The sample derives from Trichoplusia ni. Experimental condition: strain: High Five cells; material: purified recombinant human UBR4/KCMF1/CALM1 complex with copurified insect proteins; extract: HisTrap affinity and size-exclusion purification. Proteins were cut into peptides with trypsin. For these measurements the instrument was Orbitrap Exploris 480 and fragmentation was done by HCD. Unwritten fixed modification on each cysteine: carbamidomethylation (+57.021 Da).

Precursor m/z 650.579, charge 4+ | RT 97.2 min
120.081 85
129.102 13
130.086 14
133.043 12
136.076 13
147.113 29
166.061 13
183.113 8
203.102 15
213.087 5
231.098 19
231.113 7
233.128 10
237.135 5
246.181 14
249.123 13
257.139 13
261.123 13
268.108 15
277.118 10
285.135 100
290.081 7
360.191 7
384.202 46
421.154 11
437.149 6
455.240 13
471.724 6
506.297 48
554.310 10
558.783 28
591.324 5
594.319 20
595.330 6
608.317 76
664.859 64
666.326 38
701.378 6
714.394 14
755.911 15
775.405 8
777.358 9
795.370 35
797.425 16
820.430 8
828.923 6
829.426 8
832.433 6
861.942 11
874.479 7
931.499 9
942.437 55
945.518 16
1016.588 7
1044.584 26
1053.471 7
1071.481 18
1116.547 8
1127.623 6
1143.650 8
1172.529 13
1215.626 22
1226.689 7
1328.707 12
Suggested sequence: FHVAVFSRDGVLVTEFECPYVK, probability 0.99
Monoisotopic mass: 2598.2941 Da
Explained intensity: 81%
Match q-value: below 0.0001
Protein match: Brain tumor protein-like (LOC113508404, A0A7E5X1Z5)
Residues: 808-829
Precursor neutral mass: 2598.287 Da
Explained peaks:
120.081 85 F immonium
129.102 13 y1-H2O
130.086 14 y1-NH3
133.043 12 C(cam) immonium
136.076 13 Y immonium
147.113 29 y1
166.061 13 unassigned
183.113 8 unassigned
203.102 15 TE-CO internal
213.087 5 TE-H2O internal
231.098 19 TE internal
231.113 7 unassigned
233.128 10 PY-CO internal
237.135 5 HV internal
246.181 14 y2
249.123 13 EF-CO internal
257.139 13 a2
261.123 13 PY internal
268.108 15 unassigned
277.118 10 EF internal
285.135 100 b2
290.081 7 EC internal
360.191 7 PYV internal
384.202 46 b3
421.154 11 CPY internal
437.149 6 FEC internal
455.240 13 b4
471.724 6 y7++
506.297 48 y4
554.310 10 b5
558.783 28 b10++
591.324 5 unassigned
594.319 20 unassigned
595.330 6 unassigned
608.317 76 b11++
664.859 64 b12++
666.326 38 y5
701.378 6 b6
714.394 14 b13++
755.911 15 b14-H2O++
775.405 8 unassigned
777.358 9 y6-H2O
795.370 35 y6
797.425 16 unassigned
820.430 8 b15-H2O++
828.923 6 unassigned
829.426 8 unassigned
832.433 6 unassigned
861.942 11 unassigned
874.479 7 unassigned
931.499 9 unassigned
942.437 55 y7
945.518 16 unassigned
1016.588 7 unassigned
1044.584 26 unassigned
1053.471 7 y8-H2O
1071.481 18 y8
1116.547 8 unassigned
1127.623 6 unassigned
1143.650 8 unassigned
1172.529 13 y9
1215.626 22 b11
1226.689 7 unassigned
1328.707 12 b12